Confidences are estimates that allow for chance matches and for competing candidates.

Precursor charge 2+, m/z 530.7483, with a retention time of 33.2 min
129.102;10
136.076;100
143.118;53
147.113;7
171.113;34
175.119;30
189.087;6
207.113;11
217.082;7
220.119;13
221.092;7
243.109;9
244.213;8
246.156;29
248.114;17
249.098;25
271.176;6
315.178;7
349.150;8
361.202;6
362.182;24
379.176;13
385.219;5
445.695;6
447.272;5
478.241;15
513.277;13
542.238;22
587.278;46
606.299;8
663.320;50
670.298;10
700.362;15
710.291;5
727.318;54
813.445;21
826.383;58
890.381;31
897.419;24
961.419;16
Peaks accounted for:
y1 +R	175.12
y3 +GM(+15.99)	379.18
y4 +Y	542.24
y5 +Q	670.30
y6 +G	727.32
y7 +Y	890.38
y7++	445.70
y8 +A	961.42
b2 +VA	171.11
y3-CH4SO	315.18
y4-CH4SO	478.24
y5-CH4SO	606.30
y6-CH4SO	663.32
y6-NH3	710.29
y7-CH4SO	826.38
y8-CH4SO	897.42
a2	143.12
YG internal	221.09
YGQ internal	349.15
Imm-Y	136.08
Top candidate: VAYGQYGM(+15.99)R
Confidence in the match: 0.99
Mods: oxidation on M8 | Molecular formula: C46H69N13O14S | Intensity explained: 66% | Backbone bonds with an ion: 7 of 8 | Organism: Entamoeba histolytica

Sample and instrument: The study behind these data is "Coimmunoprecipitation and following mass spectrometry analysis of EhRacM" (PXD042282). Biological source: Entamoeba histolytica HM-1:IMSS. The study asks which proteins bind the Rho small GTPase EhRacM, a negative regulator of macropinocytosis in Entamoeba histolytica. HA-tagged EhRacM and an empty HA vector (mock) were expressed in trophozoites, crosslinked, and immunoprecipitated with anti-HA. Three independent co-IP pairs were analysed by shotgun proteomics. Experimental condition: strain: HM-1:IMSS; material: trophozoites; genotype: empty vector (pEhEx-HA mock); treatment: DSP crosslinking; medium: BIS medium; extract: anti-HA co-immunoprecipitation eluate. The enzyme used for digestion was trypsin. Instrument used: Orbitrap Fusion Lumos.